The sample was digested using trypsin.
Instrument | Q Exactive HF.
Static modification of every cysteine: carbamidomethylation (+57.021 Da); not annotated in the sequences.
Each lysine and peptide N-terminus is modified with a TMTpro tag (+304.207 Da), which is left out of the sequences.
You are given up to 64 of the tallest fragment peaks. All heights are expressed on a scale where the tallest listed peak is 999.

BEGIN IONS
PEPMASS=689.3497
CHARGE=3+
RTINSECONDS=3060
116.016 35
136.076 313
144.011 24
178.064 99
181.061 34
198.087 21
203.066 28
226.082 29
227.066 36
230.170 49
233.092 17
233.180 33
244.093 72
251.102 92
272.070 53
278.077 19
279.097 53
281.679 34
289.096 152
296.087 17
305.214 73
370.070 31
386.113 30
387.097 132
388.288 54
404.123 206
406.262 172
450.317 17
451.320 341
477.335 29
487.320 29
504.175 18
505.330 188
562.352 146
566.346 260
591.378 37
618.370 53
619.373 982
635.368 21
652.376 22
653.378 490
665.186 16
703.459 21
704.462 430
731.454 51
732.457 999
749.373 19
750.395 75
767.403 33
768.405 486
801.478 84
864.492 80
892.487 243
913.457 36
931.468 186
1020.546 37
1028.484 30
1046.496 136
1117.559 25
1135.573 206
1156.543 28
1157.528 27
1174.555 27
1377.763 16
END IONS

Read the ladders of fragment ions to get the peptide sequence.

Neutral mass 2065.027 Da (precursor m/z 689.3497, 3+).

y ions read from the C-terminal end; the starting point is water plus a proton (19.018):
y1 451.320: +432.302 = K(+304.21)
y2 566.346: +115.026 = D
y3 653.378: +87.032 = S
y4 768.405: +115.027 = D
y5 931.468: +163.063 = Y
y6 1046.496: +115.028 = D
y7 1174.555: +128.059 = Q
Last y ion to MH+: 891.48 = a gap, not read here

b series, N-terminal residue first, counted from a proton (1.007):
b1 406.262: +405.255 = T with the terminal +304.21
b2 505.330: +99.068 = V
b3 562.352: +57.022 = G
b4 619.373: +57.021 = G
b5 732.457: +113.084 = L/I
b6 892.487: +160.030 = C(+57.02)
b7 1020.546: +128.059 = Q
b8 1135.573: +115.027 = D

TVGGICQDYDSDK matches; calculated mass 2065.028 Da. Note that the steps do not separate L from I.

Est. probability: 99%
Ion assignments:
y1	451.32
y2	566.35
y3	653.38
y4	768.41
y5	931.47
y6	1046.50
y7	1174.56
b1	406.26
b2	505.33
b3	562.35
b4	619.37
b5	732.46
b6	892.49
b7	1020.55
b8	1135.57
y3-H2O	635.37
y4-H2O	750.40
y5-H2O	913.46
y6-H2O	1028.48
y7-H2O	1156.54
y7-NH3	1157.53
b2-H2O	487.32
b8-H2O	1117.56
a2	477.34
a4	591.38
a5	704.46
a6	864.49
int. DS	203.07
int. QD	244.09
int. DY-CO	251.10
int. DY	279.10
int. CQ	289.10
int. CQD	404.12
immonium Y	136.08
intact tag	305.21